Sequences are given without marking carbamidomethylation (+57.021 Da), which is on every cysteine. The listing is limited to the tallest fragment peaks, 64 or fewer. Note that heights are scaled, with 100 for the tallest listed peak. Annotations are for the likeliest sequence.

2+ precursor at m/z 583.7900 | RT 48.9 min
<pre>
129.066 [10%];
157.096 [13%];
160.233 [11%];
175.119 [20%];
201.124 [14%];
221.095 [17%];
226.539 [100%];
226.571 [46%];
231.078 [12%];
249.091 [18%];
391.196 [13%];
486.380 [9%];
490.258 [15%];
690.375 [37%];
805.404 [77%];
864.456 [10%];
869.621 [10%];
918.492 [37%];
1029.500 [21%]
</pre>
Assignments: 175.119 is y1 +R | 391.196 is y3 +SE | 490.258 is y4 +V | 690.375 is y6 +TV | 805.404 is y7 +D | 918.492 is y8 +I | 249.091 is b2 +M[Oxidation]T | 231.078 is b2-H2O | 221.095 is a2 | 201.124 is int(TV)
Top hit: M[Oxidation]TIDTVVSER
Match probability: 99%
Modified residues: oxidation on M1 | Precursor mass error: +0.5 ppm | Cleavages seen: 6 of 9 | Source protein: Beta-glucosidase (SAMN02745226_00449, A0A1M7S474) | Protein positions: 174-183 | Taxon: Fervidobacterium gondwanense | Precursor neutral mass: 1165.565 Da | Residues the ladder does not order: M1-T2, T5-V6, S8-E9

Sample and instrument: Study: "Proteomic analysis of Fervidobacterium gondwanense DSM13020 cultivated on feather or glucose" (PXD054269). Sample origin: Fervidobacterium gondwanense DSM 13020. Recorded for this sample: strain: DSM 13020; genome: CP126501. Proteins were digested with trypsin. Data acquired on Orbitrap Exploris 480.